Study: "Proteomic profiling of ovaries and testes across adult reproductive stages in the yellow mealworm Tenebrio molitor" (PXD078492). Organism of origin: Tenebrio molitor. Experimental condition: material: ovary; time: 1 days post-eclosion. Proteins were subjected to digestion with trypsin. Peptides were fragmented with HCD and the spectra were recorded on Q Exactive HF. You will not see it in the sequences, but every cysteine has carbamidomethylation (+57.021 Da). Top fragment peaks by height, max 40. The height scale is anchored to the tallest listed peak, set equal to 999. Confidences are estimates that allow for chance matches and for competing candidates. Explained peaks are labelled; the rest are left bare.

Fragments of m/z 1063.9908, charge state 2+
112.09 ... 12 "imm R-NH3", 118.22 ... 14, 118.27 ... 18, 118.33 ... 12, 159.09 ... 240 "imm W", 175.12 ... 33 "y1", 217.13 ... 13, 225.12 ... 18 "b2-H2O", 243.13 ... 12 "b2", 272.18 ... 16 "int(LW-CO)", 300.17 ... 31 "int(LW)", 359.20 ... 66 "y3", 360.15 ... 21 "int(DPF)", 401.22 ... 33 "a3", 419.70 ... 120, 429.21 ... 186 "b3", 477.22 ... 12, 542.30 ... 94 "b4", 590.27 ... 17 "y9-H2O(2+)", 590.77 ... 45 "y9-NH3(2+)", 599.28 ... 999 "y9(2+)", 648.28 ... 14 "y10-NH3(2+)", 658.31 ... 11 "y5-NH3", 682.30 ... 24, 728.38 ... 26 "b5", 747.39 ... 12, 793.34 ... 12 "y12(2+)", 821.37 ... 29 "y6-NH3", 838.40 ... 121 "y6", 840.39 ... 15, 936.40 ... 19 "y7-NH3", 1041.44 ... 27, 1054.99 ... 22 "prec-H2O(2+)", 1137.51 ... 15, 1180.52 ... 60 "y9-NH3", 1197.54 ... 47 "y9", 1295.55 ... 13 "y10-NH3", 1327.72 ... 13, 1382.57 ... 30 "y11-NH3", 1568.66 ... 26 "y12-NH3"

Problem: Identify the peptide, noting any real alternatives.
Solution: [+42.0106]-SLWLWSDPFDYCRPSR
ID confidence: 0.99

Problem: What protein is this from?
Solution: SHSP domain-containing protein (GEV33_012672, A0A8J6H942), residues 2 to 17.

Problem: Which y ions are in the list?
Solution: y1, y3, y6, y9 and y12.

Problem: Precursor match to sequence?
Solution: Since the calculated m/z is 1063.9913, the error works out to -0.4 ppm.